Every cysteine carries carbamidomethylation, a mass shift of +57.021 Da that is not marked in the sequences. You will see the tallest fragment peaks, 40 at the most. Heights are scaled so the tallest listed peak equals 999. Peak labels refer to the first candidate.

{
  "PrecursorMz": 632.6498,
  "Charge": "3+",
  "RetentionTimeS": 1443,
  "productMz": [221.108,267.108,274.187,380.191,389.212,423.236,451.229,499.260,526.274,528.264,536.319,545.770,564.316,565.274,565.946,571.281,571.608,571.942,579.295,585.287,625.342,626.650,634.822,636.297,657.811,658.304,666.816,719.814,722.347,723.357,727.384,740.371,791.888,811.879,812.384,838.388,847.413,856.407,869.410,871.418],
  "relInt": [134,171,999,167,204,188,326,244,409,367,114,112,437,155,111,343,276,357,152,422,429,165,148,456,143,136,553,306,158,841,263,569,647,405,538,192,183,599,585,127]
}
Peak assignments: 267.108 -> internal EH, 274.187 -> y2, 380.191 -> internal IEH, 389.212 -> y3, 423.236 -> a4, 451.229 -> b4, 499.260 -> y8 2+, 526.274 -> y4, 528.264 -> y13 3+, 536.319 -> a5, 564.316 -> b5, 585.287 -> y10 2+, 625.342 -> y5, 626.650 -> precursor-H2O 3+, 636.297 -> b11 2+, 657.811 -> y11-H2O 2+, 658.304 -> y11-NH3 2+, 666.816 -> y11 2+, 722.347 -> y6-H2O, 723.357 -> y12 2+, 727.384 -> b6, 740.371 -> y6, 791.888 -> y13 2+, 811.879 -> b14 2+, 812.384 -> b14 2+ 13C, 847.413 -> y14-H2O 2+, 856.407 -> y14 2+, 869.410 -> y7
Best hit: AIEHLYGDKEDVHDVR
Est. probability: 0.99
Other contenders: none in contention
Elemental formula: C82H126N24O28
Monoisotopic mass: 1894.9173 Da
Mass error: +5.4 ppm
Matched intensity: 82%
Neutral mass: 1894.928 Da
Stretches of unproven order: A1-I2, G7-D8, V15-R16

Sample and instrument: Sample: Adineta vaga. Experimental condition: material: whole animal soluble protein extract. Cleaved with trypsin. Source instrument: timsTOF Pro.